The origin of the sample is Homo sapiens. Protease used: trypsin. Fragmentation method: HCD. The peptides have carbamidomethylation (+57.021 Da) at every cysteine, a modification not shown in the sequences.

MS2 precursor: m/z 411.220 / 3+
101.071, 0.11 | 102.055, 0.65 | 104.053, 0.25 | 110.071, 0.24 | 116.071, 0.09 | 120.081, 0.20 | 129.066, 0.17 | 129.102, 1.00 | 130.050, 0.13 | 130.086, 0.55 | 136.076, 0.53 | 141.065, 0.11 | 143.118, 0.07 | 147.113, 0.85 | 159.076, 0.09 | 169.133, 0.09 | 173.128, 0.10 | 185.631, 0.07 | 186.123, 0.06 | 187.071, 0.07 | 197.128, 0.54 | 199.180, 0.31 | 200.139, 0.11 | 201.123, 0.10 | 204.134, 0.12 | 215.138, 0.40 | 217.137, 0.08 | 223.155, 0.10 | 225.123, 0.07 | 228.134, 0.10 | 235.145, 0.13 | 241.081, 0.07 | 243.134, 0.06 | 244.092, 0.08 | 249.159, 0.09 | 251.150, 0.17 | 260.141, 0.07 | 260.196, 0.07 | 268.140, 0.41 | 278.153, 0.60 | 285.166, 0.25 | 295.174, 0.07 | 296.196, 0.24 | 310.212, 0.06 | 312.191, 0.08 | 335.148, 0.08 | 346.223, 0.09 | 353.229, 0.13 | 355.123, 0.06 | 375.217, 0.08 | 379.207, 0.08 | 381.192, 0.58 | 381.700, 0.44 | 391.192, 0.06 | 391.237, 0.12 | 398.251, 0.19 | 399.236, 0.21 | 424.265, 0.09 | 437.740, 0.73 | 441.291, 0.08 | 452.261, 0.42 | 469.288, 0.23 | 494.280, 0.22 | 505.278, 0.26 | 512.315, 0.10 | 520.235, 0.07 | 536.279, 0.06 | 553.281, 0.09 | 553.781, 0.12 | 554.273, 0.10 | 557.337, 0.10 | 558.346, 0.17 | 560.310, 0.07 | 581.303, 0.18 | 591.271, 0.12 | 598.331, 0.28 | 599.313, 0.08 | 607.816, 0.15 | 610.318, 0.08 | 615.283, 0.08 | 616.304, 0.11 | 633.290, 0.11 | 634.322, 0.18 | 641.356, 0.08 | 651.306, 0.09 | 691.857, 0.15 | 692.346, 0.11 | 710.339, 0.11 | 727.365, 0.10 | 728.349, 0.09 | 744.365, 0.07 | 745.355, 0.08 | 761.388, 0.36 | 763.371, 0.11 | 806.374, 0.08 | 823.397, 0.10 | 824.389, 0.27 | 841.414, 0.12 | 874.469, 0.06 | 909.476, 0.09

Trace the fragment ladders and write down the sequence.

Precursor neutral mass is 1230.638 Da (m/z 411.220, charge state 3+).

Here is the y series, read from the C-terminus and starting from water plus a proton (19.018):
y1 147.113: +128.095 = K
y2 278.153: +131.040 = M
y3 391.237: +113.084 = L/I
y4 505.278: +114.041 = N
y5 634.322: +129.044 = E
y6 763.371: +129.049 = E
MH+ - last y ion: 468.27 = an unresolved gap

b ladder from the N-terminus, baseline proton = 1.007:
b2 285.166: +284.159 = a gap that may be Q + R (this step gives no order)
b3 398.251: +113.085 = L/I
b4 469.288: +71.037 = A
b5 598.331: +129.043 = E
b6 727.365: +129.034 = E
b7 841.414: +114.049 = N
From the last b ion to the whole peptide (MH+, less water): 372.22 = an unresolved gap

What the steps support is [284.159 Da]LAEENLMK; they leave the rest open. L = Leu or Ile.

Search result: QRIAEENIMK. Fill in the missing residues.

284.159 Da is QR, whose residues add up to 284.160.
Whole peptide: calculated 1230.639 Da, measured 1230.638.

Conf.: 0.99
Peak labels: 147.11 -> y1; 278.15 -> y2; 391.24 -> y3; 505.28 -> y4; 634.32 -> y5; 763.37 -> y6; 285.17 -> b2; 398.25 -> b3; 469.29 -> b4; 235.15 -> b4^2; 598.33 -> b5; 727.37 -> b6; 841.41 -> b7; 129.10 -> y1-H2O; 130.09 -> y1-NH3; 260.14 -> y2-H2O; 745.36 -> y6-H2O; 268.14 -> b2-NH3; 452.26 -> b4-NH3; 581.30 -> b5-NH3; 710.34 -> b6-NH3; 823.40 -> b7-H2O; 824.39 -> b7-NH3; 101.07 -> a1; 441.29 -> a4; 102.06 -> imm. E; 104.05 -> imm. M